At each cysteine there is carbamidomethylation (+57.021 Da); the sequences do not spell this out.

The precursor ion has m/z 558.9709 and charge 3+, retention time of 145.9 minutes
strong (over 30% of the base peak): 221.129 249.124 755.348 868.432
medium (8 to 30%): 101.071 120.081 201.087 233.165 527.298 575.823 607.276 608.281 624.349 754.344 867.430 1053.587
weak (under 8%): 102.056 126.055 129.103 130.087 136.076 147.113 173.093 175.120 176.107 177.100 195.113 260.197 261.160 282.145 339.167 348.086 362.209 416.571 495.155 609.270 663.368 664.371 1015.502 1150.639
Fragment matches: 102.056 a1 | 120.081 F immonium | 173.093 a2 | 175.120 y1 | 201.087 b2 | 282.145 b3-H2O | 339.167 b4-H2O | 527.298 y9++ | 575.823 y10++ | 624.349 y11++ | 1053.587 y9 | 1150.639 y10
Peptide: EAVGAPPPAELFHALR [90%]
Calculated monoisotopic mass: 1673.8889 Da; Precursor mass error: +1.2 ppm; Explained intensity: 25%; Cleavages seen: 5 of 15; Cleavage: one end was not made by the enzyme; Order not fixed by the main ion series: E1-A2, V3-A5, P8-L15

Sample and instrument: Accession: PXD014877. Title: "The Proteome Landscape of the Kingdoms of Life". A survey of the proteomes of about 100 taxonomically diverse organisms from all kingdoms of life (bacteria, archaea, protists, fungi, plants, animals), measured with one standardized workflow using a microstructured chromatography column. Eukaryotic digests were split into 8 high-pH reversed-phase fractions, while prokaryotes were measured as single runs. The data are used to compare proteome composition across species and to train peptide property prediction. Digestion protease: trypsin. Instrument and fragmentation method: Q Exactive, HCD.